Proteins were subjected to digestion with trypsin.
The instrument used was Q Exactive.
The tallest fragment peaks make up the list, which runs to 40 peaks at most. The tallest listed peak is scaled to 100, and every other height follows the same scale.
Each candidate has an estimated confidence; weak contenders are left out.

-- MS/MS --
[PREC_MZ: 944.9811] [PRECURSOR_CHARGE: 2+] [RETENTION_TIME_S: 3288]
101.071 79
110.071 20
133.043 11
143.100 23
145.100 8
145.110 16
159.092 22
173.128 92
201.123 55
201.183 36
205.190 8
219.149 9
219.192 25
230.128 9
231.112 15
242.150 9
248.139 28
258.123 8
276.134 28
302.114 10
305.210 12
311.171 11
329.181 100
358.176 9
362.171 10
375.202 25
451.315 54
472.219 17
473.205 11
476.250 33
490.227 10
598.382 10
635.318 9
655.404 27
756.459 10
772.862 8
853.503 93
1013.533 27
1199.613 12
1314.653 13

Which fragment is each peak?
101.071 → immonium Q
133.043 → immonium C(cam)
159.092 → immonium W
173.128 → a2
201.123 → b2
242.150 → int(IQ)
248.139 → int(QF-CO)
276.134 → int(QF)
302.114 → int(DW)
305.210 → intact tag
311.171 → b3-H2O
329.181 → b3
362.171 → int(FVD)
375.202 → int(QFV)
451.315 → y1
476.250 → b4
490.227 → int(QFVD)
598.382 → y2
655.404 → y3
756.459 → y4
853.503 → y5
1013.533 → y6
1199.613 → y7
1314.653 → y8

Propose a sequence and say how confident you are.
SIQFVDWC[+57.0215]PTGFK[+304.2054]
Match confidence: high, 99%
Next best: none in contention

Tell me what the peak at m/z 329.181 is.
The m/z 329.181 peak is b3, meaning the first 3 residues (SIQ), charge 1+.